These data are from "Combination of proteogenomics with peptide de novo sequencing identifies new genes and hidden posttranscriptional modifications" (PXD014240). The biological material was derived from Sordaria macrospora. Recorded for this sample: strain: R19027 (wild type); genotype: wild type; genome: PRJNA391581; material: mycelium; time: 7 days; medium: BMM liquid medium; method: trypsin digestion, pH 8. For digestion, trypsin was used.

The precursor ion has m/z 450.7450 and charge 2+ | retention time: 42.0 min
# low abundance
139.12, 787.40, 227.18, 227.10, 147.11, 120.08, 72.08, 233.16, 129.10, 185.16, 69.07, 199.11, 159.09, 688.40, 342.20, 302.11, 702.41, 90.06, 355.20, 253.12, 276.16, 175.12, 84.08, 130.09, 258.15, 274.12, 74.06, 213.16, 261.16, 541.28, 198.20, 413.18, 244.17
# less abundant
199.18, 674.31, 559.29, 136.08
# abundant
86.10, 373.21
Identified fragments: y1 (147.11) | y2 (276.16) | y3 (373.21) | y4 (559.29) | y5 (674.31) | y6 (787.40) | b2 (227.18) | b3 (342.20) | y1-H2O (129.10) | y1-NH3 (130.09) | y2-H2O (258.15) | y3-H2O (355.20) | y4-H2O (541.28) | a2 (199.18) | PE-CO internal (199.11) | PE internal (227.10) | DW-CO internal (274.12) | DW internal (302.11) | WPE internal (413.18) | Imm-K-NH3 (84.08) | Imm-L/I (86.10) | Imm-W (159.09)
Best candidate: ILDWPEK (0.99)
PTMs: none; Chemical formula: C43H65N9O12; Monoisotopic mass: 899.4753 Da; Share of listed intensity explained: 81%; Bond coverage: 6 of 6; Taxon: Sordaria macrospora; Precursor neutral mass: 899.475 Da; Cleavage: one end was not made by the enzyme